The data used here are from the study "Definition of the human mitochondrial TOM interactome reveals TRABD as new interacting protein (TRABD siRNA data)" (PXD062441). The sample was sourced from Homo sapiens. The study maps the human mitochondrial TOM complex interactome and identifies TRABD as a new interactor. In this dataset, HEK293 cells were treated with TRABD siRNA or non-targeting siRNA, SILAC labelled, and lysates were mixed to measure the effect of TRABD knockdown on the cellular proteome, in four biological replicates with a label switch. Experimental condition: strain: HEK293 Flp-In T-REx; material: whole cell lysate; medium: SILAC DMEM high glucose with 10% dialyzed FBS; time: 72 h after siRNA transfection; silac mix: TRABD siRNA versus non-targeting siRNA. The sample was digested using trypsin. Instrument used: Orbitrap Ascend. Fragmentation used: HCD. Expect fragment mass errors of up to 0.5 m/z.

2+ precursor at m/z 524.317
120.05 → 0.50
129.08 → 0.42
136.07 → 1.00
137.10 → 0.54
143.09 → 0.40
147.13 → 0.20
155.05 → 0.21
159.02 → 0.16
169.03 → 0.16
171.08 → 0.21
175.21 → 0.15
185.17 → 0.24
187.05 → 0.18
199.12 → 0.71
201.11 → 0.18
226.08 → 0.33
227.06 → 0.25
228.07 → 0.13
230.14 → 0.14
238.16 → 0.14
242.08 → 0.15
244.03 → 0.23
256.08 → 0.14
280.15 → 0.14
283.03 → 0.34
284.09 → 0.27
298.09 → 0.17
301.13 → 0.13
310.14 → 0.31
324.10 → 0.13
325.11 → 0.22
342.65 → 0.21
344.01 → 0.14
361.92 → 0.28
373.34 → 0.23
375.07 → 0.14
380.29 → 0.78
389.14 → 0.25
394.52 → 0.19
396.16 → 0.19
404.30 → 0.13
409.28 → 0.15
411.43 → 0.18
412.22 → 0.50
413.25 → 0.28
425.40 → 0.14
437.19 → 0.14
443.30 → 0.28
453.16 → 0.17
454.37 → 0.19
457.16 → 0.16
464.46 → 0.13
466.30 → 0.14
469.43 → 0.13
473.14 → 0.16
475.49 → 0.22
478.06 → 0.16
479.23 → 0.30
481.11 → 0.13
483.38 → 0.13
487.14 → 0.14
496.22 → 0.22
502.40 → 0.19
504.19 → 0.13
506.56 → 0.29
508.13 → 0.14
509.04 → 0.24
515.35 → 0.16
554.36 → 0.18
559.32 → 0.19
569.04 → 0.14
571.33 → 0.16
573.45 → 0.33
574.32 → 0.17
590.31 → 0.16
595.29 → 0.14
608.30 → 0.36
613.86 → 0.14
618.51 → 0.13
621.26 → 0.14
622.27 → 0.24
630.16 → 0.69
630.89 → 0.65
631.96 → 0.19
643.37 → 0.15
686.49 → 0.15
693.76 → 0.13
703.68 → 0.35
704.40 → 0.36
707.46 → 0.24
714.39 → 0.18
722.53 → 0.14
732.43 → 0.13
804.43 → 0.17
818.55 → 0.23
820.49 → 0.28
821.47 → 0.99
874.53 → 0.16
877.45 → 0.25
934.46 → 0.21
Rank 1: LLNVEVPQK[Label:13C(6)15N(2)]
Match confidence: secure, 99%
Formula: C41[13C]6H82N10[15N]2O14 | Theoretical neutral mass: 1046.6215 Da | Share of listed intensity explained: 18% | Bond coverage: 8 of 8 | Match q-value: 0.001 | From protein: Inner centromere protein (INCENP, Q9NQS7) | Position in protein: 362-370 | Species: Homo sapiens | Neutral mass: 1046.619 Da
Labelled peaks:
m/z 155.05: y1
m/z 199.12: a2
m/z 283.03: y2
m/z 324.10: b3-NH3
m/z 380.29: y3
m/z 479.23: y4
m/z 515.35: prec-H2O++
m/z 608.30: y5
m/z 707.46: y6
m/z 821.47: y7
m/z 934.46: y8